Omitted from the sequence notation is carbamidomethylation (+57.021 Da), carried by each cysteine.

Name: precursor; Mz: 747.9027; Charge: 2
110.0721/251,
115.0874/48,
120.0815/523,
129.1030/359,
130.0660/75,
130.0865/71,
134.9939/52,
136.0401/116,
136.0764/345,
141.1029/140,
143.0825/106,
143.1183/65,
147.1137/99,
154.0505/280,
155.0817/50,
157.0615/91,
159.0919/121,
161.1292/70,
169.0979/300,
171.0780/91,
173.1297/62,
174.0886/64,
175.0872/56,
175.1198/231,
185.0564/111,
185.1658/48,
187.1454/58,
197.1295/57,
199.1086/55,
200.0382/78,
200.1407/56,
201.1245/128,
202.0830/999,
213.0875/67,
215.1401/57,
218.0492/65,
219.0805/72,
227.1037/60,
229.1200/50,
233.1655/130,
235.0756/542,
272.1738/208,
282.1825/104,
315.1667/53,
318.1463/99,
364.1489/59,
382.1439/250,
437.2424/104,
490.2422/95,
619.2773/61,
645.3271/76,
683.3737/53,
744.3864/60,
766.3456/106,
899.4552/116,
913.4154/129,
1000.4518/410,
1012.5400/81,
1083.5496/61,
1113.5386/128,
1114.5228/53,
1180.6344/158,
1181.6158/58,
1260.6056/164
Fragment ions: y1 at 147.1137, y3 at 437.2424, y7 at 899.4552, y8 at 1012.5400, y10 at 1180.6344, b2 at 202.0830, b3 at 315.1667, b7 at 683.3737, y1-H2O at 129.1030, y1-NH3 at 130.0865, b2-NH3 at 185.0564, a2 at 174.0886, int(IPA) at 282.1825, int(SEF) at 364.1489, int(PAISEF) at 645.3271, imm(F) at 120.0815
Top candidate: SNIPAISEFVFE(me)K, 85%
Mass error: +9.5 ppm
Backbone bonds with an ion: 7 of 12
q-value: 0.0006
Observed mass: 1493.791 Da

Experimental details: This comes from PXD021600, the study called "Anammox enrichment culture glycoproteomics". The study covers Candidatus Kuenenia stuttgartensis and Candidatus Brocadia sapporoensis. Sample conditions: material: enrichment culture biomass. The proteins underwent trypsin digestion. The instrument in this experiment was Q Exactive; ions were fragmented by HCD.